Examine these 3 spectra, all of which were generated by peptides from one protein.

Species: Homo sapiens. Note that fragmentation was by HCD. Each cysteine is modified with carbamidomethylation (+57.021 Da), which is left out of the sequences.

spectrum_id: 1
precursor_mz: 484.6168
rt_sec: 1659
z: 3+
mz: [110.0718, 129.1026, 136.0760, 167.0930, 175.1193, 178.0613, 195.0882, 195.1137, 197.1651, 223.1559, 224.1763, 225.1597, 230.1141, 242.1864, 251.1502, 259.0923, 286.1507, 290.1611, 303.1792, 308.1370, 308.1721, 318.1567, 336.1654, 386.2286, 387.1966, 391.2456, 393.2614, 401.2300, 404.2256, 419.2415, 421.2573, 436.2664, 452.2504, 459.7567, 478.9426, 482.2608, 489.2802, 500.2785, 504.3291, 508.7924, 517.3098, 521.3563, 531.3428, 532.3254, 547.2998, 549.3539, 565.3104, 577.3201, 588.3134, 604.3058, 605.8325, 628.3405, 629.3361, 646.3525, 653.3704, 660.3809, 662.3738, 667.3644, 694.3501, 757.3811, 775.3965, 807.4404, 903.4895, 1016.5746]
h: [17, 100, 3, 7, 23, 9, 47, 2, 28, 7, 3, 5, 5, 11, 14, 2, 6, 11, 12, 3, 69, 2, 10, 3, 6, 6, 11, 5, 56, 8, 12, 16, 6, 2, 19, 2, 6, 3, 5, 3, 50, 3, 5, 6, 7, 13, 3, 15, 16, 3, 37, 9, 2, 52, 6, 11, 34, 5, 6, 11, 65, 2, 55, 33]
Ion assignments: y1+ +R (175.12) | y2+ +Q (303.18) | y3+ +T (404.23) | y4+ +I (517.31) | y5+ +E (646.35) | y6+ +E (775.40) | y7+ +K (903.49) | y7++ (452.25) | y8+ +L (1016.57) | y8++ (508.79) | y9++ +H (577.32) | y10++ +G (605.83) | y11++ +I (662.37) | b2+ +KI (242.19) | b4+ +GH (436.27) | b5+ +L (549.35) | y2-NH3+ (286.15) | y3-NH3+ (387.20) | y4-NH3+ (500.28) | y5-H2O+ (628.34) | y6-H2O+ (757.38) | y11-H2O++ (653.37) | b2-H2O+ (224.18) | b2-NH3+ (225.16) | b4-NH3+ (419.24) | b5-H2O+ (531.34) | b5-NH3+ (532.33) | b8-NH3++ (459.76) | a5+ (521.36) | prec-NH3+++ (478.94) | internal GH-CO (167.09) | internal GH (195.09) | internal HL-CO (223.16) | internal TQ (230.11) | internal HL (251.15) | internal EE (259.09) | internal IGH (308.17) | internal IGHL (421.26) | imm H (110.07)
First choice: KIGHLKEEITQR [0.99]

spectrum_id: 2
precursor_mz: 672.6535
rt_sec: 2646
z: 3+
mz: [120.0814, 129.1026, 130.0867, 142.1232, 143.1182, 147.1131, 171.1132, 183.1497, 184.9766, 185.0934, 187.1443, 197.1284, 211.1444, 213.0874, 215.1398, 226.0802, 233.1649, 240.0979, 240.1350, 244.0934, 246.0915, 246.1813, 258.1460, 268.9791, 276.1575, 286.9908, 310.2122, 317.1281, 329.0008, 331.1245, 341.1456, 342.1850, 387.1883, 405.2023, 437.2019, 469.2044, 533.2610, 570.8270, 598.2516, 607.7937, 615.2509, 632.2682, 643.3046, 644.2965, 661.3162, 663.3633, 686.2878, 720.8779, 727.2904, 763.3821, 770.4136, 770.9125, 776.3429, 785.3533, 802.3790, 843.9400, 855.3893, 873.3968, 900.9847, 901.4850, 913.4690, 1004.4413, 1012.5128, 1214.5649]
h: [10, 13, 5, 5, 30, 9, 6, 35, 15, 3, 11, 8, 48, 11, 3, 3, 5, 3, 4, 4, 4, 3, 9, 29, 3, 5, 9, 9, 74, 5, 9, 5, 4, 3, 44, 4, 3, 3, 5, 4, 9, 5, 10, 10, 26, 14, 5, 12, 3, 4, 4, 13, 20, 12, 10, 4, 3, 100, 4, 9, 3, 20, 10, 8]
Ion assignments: y1+ +K (147.11) | y2+ +E (276.16) | y3+ +E (405.20) | y4+ +Q (533.26) | y5+ +Q (661.32) | y6+ +D (776.34) | y7+ +P (873.40) | y7++ (437.20) | y8+ +M (1004.44) | y10+ +PL (1214.56) | y10++ (607.79) | b2+ +GI (171.11) | b3+ +S (258.15) | b4+ +E (387.19) | b6+ +NM (632.27) | b8+ +AV (802.38) | b10+ +PL (1012.51) | y1-H2O+ (129.10) | y1-NH3+ (130.09) | y5-H2O+ (643.30) | y5-NH3+ (644.30) | y7-H2O+ (855.39) | b3-H2O+ (240.14) | b6-NH3+ (615.25) | b7-NH3+ (686.29) | b8-NH3+ (785.35) | a2+ (143.12) | internal PL-CO (183.15) | internal PD-CO (185.09) | internal VP (197.13) | internal PL (211.14) | internal PD (213.09) | internal EN (244.09) | internal NM (246.09) | internal VPL (310.21) | internal NMA (317.13) | internal SEN (331.12) | internal PDQ (341.15) | internal PLM (342.19) | internal PDQQ (469.20) | internal PDQQE (598.25) | internal PDQQEE (727.29)
First choice: GISENMAVPLMPDQQEEK [0.99]

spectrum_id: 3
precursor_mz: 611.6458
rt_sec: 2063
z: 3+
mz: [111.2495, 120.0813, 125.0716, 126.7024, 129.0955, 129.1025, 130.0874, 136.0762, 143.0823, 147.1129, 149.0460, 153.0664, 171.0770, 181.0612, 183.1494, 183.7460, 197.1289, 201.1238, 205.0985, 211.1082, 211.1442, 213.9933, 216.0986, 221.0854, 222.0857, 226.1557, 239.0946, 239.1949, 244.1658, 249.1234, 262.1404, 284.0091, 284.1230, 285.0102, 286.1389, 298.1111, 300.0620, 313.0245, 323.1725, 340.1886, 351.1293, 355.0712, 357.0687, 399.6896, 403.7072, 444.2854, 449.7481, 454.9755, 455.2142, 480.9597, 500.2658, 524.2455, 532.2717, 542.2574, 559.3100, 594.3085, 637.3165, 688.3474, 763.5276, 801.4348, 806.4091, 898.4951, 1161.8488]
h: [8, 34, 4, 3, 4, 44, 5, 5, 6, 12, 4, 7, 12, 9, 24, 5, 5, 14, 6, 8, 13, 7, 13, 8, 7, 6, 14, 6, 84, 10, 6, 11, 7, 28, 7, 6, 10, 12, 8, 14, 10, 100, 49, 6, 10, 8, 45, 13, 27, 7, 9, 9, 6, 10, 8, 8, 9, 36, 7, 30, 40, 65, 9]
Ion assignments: y1+ +K (147.11) | y2+ +P (244.17) | y4+ +SI (444.29) | y5+ +D (559.31) | y6+ +E (688.35) | y7+ +L (801.43) | y8+ +P (898.50) | y8++ (449.75) | y9++ +T (500.27) | y11++ +TS (594.31) | b2+ +SQ (216.10) | y1-H2O+ (129.10) | y1-NH3+ (130.09) | y2-H2O+ (226.16) | b5-NH3+ (542.26) | internal STP (286.14) | internal PLE (340.19) | internal PLED (455.21)
First choice: SQKQSSTSTPLEDSIPK [0.99]

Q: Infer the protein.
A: Kinesin-like protein KIF6 (KIF6, Q6ZMV9).

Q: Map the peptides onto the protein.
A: KIGHLKEEITQR (602-613), GISENMAVPLMPDQQEEK (621-638), SQKQSSTSTPLEDSIPK (761-777).

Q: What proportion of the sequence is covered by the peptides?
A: 47 of 814 residues covered (6%).